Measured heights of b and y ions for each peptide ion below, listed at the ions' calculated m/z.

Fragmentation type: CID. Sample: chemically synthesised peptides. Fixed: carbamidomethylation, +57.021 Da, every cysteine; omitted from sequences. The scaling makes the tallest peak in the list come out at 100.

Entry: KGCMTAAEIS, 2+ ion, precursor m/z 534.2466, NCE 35
186.124 1 b2
219.134 5 y2
325.143 1 b6^2
346.154 1 b3
348.177 3 y3
419.214 2 y4
425.183 11 b8^2
477.195 8 b4
481.725 100 b9^2
490.251 10 y5
578.242 2 b5
591.298 3 y6
649.280 3 b6
720.317 6 b7
722.339 2 y7
849.359 36 b8
882.370 1 y8
939.391 3 y9
962.443 9 b9

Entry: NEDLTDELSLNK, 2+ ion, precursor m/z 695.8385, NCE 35
244.093 23 b2
261.156 13 y2
359.120 29 b3
374.240 12 y3
460.240 1 y8^2
461.272 73 y4
472.204 26 b4
573.251 19 b5
574.296 26 y10^2
574.356 26 y5
638.817 8 y11^2
688.278 15 b6
703.398 13 y6
817.321 9 b7
818.425 49 y7
919.473 100 y8
930.405 41 b8
1017.437 11 b9
1032.557 30 y9
1130.521 10 b10
1147.584 89 y10
1244.564 11 b11
1276.627 1 y11

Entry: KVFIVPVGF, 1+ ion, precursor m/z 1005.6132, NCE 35
375.239 3 b3
419.229 17 y4
488.323 4 b4
518.297 9 y5
587.392 100 b5
631.381 1 y6
684.444 3 b6
778.450 2 y7
783.513 17 b7
840.534 22 b8
877.518 1 y8

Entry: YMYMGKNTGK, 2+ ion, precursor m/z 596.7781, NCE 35
204.134 2 y2
295.111 32 b2
302.674 1 y6^2
305.182 5 y3
368.195 3 y7^2
419.225 10 y4
449.726 87 y8^2
458.174 33 b3
495.215 1 b8^2
515.246 35 y9^2
523.725 1 b9^2
547.320 6 y5
589.215 3 b4
604.341 40 y6
646.236 1 b5
735.382 52 y7
774.331 2 b6
888.374 2 b7
898.445 100 y8
989.422 2 b8
1029.486 4 y9
1046.443 5 b9

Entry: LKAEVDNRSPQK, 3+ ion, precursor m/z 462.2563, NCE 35
147.113 1 y1
157.115 1 b3^2
242.186 9 b2
271.171 1 b5^2
275.171 1 y2
313.223 2 b3
328.684 1 b6^2
365.204 65 y6^2
372.224 1 y3
385.706 1 b7^2
422.717 1 y7^2
442.266 2 b4
472.251 7 y8^2
507.272 1 b9^2
536.773 10 y9^2
541.334 1 b5
555.799 1 b10^2
572.291 100 y10^2
615.357 1 y5
619.828 10 b11^2
636.339 17 y11^2
656.361 24 b6
729.400 1 y6
844.427 1 y7
926.505 1 b8
943.496 1 y8
1013.537 1 b9
1110.590 1 b10

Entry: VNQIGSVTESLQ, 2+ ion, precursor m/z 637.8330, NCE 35
214.119 1 b2
260.160 5 y2
342.177 16 b3
347.193 18 y3
455.261 33 b4
476.235 16 y4
512.283 11 b5
577.283 100 y5
599.315 22 b6
676.351 34 y6
698.383 63 b7
763.383 17 y7
799.431 12 b8
820.405 62 y8
928.473 32 b9
933.489 13 y9
1015.505 7 b10
1061.547 1 y10
1128.589 35 b11
1175.590 1 y11

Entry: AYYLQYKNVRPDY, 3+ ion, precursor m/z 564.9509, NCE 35
182.081 1 y1
235.108 8 b2
297.108 1 y2
325.169 1 y5^2
382.190 1 y6^2
394.161 1 y3
398.171 3 b3
446.238 1 y7^2
465.740 3 b7^2
511.255 2 b4
522.761 1 b8^2
550.262 3 y4
572.295 1 b9^2
591.799 3 y9^2
639.314 2 b5
648.341 12 y10^2
649.330 16 y5
650.346 4 b10^2
698.872 1 b11^2
729.872 100 y11^2
756.386 8 b12^2
763.373 6 y6
802.377 2 b6
811.404 8 y12^2
891.468 1 y7
930.472 1 b7
1044.515 1 b8
1054.532 1 y8
1143.583 1 b9
1182.590 1 y9

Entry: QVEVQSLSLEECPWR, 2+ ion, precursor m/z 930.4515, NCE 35
357.177 9 b3
361.198 4 y2
456.245 9 b4
458.251 37 y3
584.304 12 b5
595.287 2 y9^2
618.282 63 y4
671.336 16 b6
747.324 48 y5
752.367 18 y12^2
784.420 35 b7
866.422 26 y14^2
871.452 15 b8
876.367 63 y6
984.536 14 b9
989.451 37 y7
1076.483 100 y8
1113.579 21 b10
1189.567 23 y9
1242.621 22 b11
1276.599 48 y10
1402.652 15 b12
1404.658 34 y11
1499.705 1 b13
1503.726 8 y12
1632.769 14 y13
1685.784 5 b14

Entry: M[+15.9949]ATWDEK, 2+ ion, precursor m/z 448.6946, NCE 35
147.113 20 y1
219.080 10 b2
276.155 62 y2
320.127 6 b3
375.177 30 y6^2
391.182 100 y3
506.207 50 b4
577.262 10 y4
621.234 48 b5
678.309 14 y5
749.346 23 y6
750.276 30 b6

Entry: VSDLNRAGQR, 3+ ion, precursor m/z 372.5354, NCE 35
152.092 1 y2^2
175.119 61 y1
180.603 1 y3^2
187.108 100 b2
216.122 6 y4^2
294.172 27 y5^2
303.178 24 y2
343.185 13 b6^2
351.194 32 y6^2
360.199 58 y3
378.704 2 b7^2
407.736 11 y7^2
415.219 5 b4
431.236 7 y4
465.249 78 y8^2
471.244 4 b9^2
508.765 38 y9^2
529.262 5 b5
587.337 14 y5
685.363 1 b6
701.380 1 y6
756.400 1 b7
814.464 1 y7

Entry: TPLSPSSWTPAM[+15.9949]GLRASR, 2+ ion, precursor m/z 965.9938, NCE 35
312.192 3 b3
333.188 3 y3
399.224 9 b4
489.289 2 y4
496.277 2 b5
538.287 1 y10^2
583.309 2 b6
602.373 1 y5
631.327 2 y11^2
659.395 10 y6
670.341 4 b7
674.843 2 y12^2
718.359 2 y13^2
766.886 25 y14^2
806.430 3 y7
810.402 12 y15^2
835.422 24 b16^2
856.420 13 b8
866.944 44 y16^2
877.467 4 y8
957.468 100 b9
974.520 4 y9
1054.520 1 b10
1075.568 2 y10
1125.557 3 b11
1261.647 3 y11
1272.593 2 b12
1329.614 3 b13
1348.679 1 y12
1435.711 2 y13
1442.698 5 b14
1532.764 3 y14
1598.800 2 b15
1619.796 1 y15
1732.880 1 y16
1756.869 6 b17

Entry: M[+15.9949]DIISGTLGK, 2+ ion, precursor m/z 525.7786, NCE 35
204.134 4 y2
238.147 1 y5^2
263.070 27 b2
317.218 4 y3
338.205 1 y7^2
376.154 72 b3
394.747 1 y8^2
418.266 2 y4
475.287 14 y5
489.238 22 b4
562.320 57 y6
576.270 4 b5
633.291 1 b6
675.404 100 y7
734.339 2 b7
788.488 26 y8
847.423 2 b8
903.515 4 y9
904.444 3 b9

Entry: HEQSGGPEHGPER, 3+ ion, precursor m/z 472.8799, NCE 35
175.119 26 y1
198.087 3 b3^2
201.111 2 y3^2
241.603 1 b4^2
267.109 31 b2
270.114 1 b5^2
298.151 53 y5^2
298.625 53 b6^2
304.162 3 y2
347.151 6 b7^2
395.167 68 b3
401.214 34 y3
411.199 27 y7^2
439.709 31 y8^2
458.236 100 y4
468.220 2 y9^2
480.202 13 b9^2
508.713 15 b10^2
511.736 26 y10^2
539.221 15 b5
557.239 13 b11^2
575.765 15 y11^2
595.295 38 y5
596.242 45 b6
621.760 49 b12^2
640.287 78 y12^2
693.295 3 b7
724.337 3 y6
821.390 12 y7
822.338 44 b8
878.411 3 y8
935.433 1 y9
1022.465 1 y10